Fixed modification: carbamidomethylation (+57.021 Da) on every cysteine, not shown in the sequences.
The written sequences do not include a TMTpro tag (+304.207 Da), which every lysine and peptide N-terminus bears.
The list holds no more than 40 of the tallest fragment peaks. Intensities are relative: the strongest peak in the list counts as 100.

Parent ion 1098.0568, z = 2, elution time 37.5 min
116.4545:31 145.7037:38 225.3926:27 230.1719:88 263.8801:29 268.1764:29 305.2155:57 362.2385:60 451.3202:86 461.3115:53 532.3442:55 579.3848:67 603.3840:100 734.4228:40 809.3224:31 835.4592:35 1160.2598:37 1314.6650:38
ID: GVAAMTMDEDYQQK
Chance of being right: 0.99
Competing matches: none
Modifications: only the fixed ones
Share of listed intensity explained: 61%
Bonds covered: 8 of 13
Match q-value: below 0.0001
Organism: Mus musculus
Measured neutral mass: 2194.099 Da
Stretches of unproven order: M7-Q12
Assigned peaks:
116.4545 31 ?
145.7037 38 ?
225.3926 27 ?
230.1719 88 ?
263.8801 29 ?
268.1764 29 ?
305.2155 57 intact tag
362.2385 60 b1
451.3202 86 y1
461.3115 53 b2
532.3442 55 b3
579.3848 67 y2
603.3840 100 b4
734.4228 40 b5
809.3224 31 ?
835.4592 35 b6
1160.2598 37 ?
1314.6650 38 ?

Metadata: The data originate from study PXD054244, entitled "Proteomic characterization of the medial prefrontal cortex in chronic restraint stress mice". Source species: Mus musculus. Conditions of this sample: material: medial prefrontal cortex. Enzymatic digestion was performed using trypsin. MS instrument: Orbitrap Fusion Lumos.